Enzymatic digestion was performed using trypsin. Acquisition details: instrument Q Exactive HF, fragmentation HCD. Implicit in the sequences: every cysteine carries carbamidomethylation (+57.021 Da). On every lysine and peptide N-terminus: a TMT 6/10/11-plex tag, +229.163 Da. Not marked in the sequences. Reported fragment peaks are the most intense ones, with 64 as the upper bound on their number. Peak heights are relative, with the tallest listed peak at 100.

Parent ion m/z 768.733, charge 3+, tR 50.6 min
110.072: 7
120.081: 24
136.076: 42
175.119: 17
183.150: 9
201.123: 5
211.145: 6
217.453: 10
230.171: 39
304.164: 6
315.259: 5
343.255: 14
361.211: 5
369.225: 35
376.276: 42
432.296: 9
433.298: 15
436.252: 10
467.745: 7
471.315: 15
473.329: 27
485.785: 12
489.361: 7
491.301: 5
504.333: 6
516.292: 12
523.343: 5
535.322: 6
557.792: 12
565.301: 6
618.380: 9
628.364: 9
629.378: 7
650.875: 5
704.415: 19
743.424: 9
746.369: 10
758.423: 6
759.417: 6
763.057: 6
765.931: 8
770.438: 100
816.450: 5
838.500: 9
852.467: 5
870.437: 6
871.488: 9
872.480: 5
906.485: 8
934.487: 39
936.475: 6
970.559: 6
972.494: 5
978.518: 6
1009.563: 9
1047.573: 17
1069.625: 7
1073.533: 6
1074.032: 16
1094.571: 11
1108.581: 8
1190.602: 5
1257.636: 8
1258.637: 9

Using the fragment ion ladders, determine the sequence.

Precursor m/z = 768.733, charge = 3+, neutral mass = 2303.177 Da.

The y ladder begins at 19.018 (water plus a proton) and is read from the C-terminus:
y1 175.119: +156.101 = R
y3 369.225: +194.106 = perhaps P + P
y4 516.292: +147.067 = F
y5 629.378: +113.086 = L/I
y6 743.424: +114.046 = N
y7 906.485: +163.061 = Y
y9 1094.571: +188.086 = tentatively S + T, order unknown
y10 1257.636: +163.065 = Y
Intact peptide (MH+) less the final y ion: 1046.55 = an unassigned stretch

The b ladder begins at 1.007 (a proton) and is read from the N-terminus:
b1 343.255: +342.248 = L/I with the terminal +229.16
b2 471.315: +128.060 = Q
b3 618.380: +147.065 = F
b? 934.487: +316.107 = an unassigned stretch
b? 1047.573: +113.086 = L/I

Result: LQF(316.107 Da)LY(188.086 Da)YNLF(194.106 Da)R, incomplete where a mass is shown. Read L as L or I.

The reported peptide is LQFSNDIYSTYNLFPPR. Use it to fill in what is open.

316.107 = SND (calculated 316.102)
188.086 = ST (calculated 188.080)
194.106 = PP (calculated 194.106)
Whole peptide: calculated 2303.179 Da, measured 2303.177.

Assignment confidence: 0.99
Explained peaks: y(1) = 175.119 | y(3) = 369.225 | y(4) = 516.292 | y(5) = 629.378 | y(6) = 743.424 | y(7) = 906.485 | y(9) = 1094.571 | y(10) = 1257.636 | b(1) = 343.255 | b(2) = 471.315 | b(3) = 618.380 | b(6) = 934.487 | b(7) = 1047.573 | a(1) = 315.259 | p-NH3+++ = 763.057 | immonium F = 120.081 | immonium Y = 136.076 | whole tag = 230.171 | y(10) M+1 = 1258.637